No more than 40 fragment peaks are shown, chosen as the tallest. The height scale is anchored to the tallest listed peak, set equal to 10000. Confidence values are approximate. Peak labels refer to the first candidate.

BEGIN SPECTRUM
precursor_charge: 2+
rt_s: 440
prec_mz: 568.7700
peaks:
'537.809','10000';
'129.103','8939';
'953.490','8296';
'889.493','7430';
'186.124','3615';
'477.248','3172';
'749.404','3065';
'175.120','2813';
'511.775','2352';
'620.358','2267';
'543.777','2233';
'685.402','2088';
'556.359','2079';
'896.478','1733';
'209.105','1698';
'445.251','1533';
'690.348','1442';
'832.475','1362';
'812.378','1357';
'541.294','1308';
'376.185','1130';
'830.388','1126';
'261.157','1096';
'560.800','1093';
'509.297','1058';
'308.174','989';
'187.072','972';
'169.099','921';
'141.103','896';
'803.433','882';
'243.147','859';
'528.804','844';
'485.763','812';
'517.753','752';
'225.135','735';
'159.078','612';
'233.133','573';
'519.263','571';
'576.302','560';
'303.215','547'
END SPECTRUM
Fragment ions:
y2: 261.157
y3: 376.185
y5: 576.302
y6: 690.348
y7: 803.433
b2: 187.072
y1-H2O: 129.103
y2-H2O: 243.147
b8-CH4SO: 812.378
a2: 159.078
Peptide matches:
#1 GEM[+15.9949]LNTVDNK [90%]
Formula: C45H77N13O19S | Calculated monoisotopic mass: 1135.5179 Da | Precursor mass error: +6.6 ppm | Matched intensity: 21% | Protein's organism: Acididesulfobacillus acetoxydans | Neutral mass: 1135.525 Da

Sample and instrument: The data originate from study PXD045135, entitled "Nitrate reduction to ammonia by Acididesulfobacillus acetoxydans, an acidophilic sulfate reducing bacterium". This sample is of Acididesulfobacillus acetoxydans origin. The proteins underwent trypsin digestion. Measured on Orbitrap Exploris 480 (HCD).